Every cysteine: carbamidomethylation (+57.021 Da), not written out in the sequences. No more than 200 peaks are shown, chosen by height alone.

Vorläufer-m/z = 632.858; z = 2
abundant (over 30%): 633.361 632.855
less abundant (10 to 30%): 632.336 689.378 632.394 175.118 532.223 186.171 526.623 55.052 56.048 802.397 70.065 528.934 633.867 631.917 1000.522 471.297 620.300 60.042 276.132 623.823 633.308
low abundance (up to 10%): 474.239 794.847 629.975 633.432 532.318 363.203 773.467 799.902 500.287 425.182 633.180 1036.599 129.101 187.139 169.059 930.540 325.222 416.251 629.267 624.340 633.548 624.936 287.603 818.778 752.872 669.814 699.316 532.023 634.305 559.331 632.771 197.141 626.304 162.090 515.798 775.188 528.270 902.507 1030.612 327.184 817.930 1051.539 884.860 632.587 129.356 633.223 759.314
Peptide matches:
* FSKEQLPIFR - 0.99
PTMs: none; Molecular formula: C60H93N15O15; Calculated mass: 1263.6976 Da; Share of listed intensity explained: 26%; Bond coverage: 7 of 9; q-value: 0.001; From protein: Transcription factor A, mitochondrial (TFAM, A0A3Q2H4F5); Residues: 100-109; Order taken from the database: P7-F9
Ions assigned: Imm-P (70.065), y1+ (175.118), b3+ (363.203), internal LPIF (471.297), b4-H2O+ (474.239), y8++ (515.798), y4+ (532.318), y9++ (559.331), b5+ (620.300), parent-NH3++ (624.340), parent++ (632.855), y6+ (773.467), y7+ (902.507), y8+ (1030.612)

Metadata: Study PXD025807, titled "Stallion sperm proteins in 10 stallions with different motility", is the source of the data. The analysed material came from Equus caballus. Sample conditions: material: spermatozoa; method: reversed-phase UHPLC, positive ESI, Q-TOF, auto MS/MS, label-free. The digest was prepared with trypsin. The fragments were produced by CID.